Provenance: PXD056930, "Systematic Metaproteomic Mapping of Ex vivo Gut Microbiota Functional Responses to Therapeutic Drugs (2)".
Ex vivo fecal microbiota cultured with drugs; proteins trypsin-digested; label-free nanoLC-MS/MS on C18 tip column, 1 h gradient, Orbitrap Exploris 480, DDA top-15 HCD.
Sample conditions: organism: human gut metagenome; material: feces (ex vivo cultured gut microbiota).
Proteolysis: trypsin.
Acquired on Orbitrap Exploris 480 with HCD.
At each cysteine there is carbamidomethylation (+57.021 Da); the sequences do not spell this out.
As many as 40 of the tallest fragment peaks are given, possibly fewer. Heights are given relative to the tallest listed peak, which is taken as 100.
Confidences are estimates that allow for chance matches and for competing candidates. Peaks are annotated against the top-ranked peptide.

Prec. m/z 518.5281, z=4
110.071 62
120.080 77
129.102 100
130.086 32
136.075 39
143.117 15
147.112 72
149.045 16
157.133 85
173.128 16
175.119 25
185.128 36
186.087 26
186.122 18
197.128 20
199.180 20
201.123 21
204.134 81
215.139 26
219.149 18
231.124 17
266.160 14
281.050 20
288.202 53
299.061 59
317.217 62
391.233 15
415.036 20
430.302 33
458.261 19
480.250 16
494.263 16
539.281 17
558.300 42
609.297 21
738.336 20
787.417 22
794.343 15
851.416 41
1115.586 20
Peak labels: 147.112 y1, 204.134 y2, 317.217 y3, 430.302 y4, 266.160 b2, 458.261 b8++, 1115.586 b10, 558.300 b10++, 129.102 y1-H2O, 130.086 y1-NH3, 186.122 y2-H2O, 110.071 imm(H)
Putative peptide: KHIQSLAHAEPEDNALLGK [90%]
Mods: none
Formula: C90H147N27O29
Error: -1.2 ppm
Explained intensity: 41%
Bonds covered: 7 of 18
Precursor neutral mass: 2070.083 Da
Stretches of unproven order: K1-H2, I3-H8, A9-E10, P11-A15